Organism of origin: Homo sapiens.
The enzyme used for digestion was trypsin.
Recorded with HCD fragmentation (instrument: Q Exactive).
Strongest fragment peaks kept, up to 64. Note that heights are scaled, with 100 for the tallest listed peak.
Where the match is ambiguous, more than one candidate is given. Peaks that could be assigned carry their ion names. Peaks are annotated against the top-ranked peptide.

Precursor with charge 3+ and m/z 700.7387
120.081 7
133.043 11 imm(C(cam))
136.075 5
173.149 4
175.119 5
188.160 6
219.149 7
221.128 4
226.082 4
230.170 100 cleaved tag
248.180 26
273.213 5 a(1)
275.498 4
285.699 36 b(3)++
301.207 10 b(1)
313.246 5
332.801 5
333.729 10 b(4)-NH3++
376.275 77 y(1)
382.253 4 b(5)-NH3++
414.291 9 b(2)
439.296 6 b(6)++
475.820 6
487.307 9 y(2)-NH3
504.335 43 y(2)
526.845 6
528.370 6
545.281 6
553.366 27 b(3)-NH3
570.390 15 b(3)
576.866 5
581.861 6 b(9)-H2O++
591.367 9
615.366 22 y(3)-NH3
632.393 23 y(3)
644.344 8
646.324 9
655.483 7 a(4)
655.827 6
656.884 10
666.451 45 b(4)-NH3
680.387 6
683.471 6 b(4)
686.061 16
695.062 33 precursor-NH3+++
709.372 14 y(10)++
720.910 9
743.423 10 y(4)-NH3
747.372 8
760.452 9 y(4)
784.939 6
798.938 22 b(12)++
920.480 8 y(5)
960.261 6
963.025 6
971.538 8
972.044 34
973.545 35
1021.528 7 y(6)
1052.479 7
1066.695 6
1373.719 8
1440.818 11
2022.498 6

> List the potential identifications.
(tmt)-ALRLPPTTTC(cam)QQQK(tmt) [99%]

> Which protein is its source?
Complement factor B (CFB, P00751), residues 606 to 619.

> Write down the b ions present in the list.
b1, b2, b3, b4, b6 and b12.